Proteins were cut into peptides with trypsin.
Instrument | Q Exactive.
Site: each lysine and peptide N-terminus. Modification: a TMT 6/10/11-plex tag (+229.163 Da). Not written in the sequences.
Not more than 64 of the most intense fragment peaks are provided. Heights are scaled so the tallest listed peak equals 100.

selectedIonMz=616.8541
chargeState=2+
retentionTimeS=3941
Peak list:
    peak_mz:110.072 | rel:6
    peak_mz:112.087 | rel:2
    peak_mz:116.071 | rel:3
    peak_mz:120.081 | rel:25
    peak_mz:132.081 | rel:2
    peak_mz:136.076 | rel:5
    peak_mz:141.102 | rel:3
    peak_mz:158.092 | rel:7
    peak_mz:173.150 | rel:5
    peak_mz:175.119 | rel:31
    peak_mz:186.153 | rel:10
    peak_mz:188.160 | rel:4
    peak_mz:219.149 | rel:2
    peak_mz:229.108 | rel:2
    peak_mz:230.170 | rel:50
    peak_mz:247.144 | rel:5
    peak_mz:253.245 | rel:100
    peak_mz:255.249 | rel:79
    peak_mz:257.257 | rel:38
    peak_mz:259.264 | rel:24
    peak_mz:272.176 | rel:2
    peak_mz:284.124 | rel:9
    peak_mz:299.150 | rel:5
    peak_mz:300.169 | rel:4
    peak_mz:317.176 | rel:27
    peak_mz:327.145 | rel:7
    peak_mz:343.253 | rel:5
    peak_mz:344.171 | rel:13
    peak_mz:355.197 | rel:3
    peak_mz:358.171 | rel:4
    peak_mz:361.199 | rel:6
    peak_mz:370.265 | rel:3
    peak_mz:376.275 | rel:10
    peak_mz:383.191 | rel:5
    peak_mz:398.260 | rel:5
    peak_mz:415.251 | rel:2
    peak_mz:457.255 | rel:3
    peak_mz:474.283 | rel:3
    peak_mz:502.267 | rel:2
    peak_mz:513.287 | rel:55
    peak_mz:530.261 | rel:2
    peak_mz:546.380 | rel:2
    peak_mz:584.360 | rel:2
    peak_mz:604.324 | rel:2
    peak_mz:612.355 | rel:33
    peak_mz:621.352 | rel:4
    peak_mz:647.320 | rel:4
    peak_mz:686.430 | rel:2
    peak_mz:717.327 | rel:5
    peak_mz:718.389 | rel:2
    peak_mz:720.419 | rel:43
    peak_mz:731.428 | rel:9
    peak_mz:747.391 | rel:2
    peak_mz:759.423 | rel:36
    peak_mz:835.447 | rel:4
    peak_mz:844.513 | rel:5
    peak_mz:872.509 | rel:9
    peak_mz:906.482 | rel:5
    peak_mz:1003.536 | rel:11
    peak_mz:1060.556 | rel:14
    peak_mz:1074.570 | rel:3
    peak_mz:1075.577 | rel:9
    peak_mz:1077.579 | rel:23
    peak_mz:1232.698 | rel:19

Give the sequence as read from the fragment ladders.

The uncharged mass of the precursor at m/z 616.8541 (2+) is 1231.694 Da.

Starting from water plus a proton (19.018), the y series reads from the C-terminus:
y1 175.119: +156.101 = R
y2 361.199: +186.080 = W
y3 474.283: +113.084 = L/I
y4 621.352: +147.069 = F
y5 720.419: +99.067 = V
y6 835.447: +115.028 = D
y7 906.482: +71.035 = A
From the last y ion up to MH+: 326.22 = P with the terminal +229.16

The b-ion series, read from the N-terminus, with a start of 1.007 (one proton):
b2 398.260: +397.253 = a gap that may be A + P, after taking off the terminal +229.16 (this step gives no order)
b3 513.287: +115.027 = D
b4 612.355: +99.068 = V
b5 759.423: +147.068 = F
b6 872.509: +113.086 = L/I
Between the last b ion and the whole peptide (MH+ - H2O): 342.18 = a gap that may be R + W (this step gives no order)

Record: peptide PADVFLWR, matched; mass 1231.692 Da, calculated. Caveat: nothing in these steps tells L from I.

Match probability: 99%
Peak labels: 175.119 y1 +R, 361.199 y2 +W, 474.283 y3 +L, 621.352 y4 +F, 720.419 y5 +V, 835.447 y6 +D, 906.482 y7 +A, 398.260 b2 +PA, 513.287 b3 +D, 612.355 b4 +V, 759.423 b5 +F, 872.509 b6 +L, 158.092 y1-NH3, 344.171 y2-NH3, 457.255 y3-NH3, 604.324 y4-NH3, 370.265 a2, 584.360 a4, 731.428 a5, 844.513 a6, 1232.698 prec, 112.087 Imm-R-NH3, 120.081 Imm-F, 230.170 cleaved tag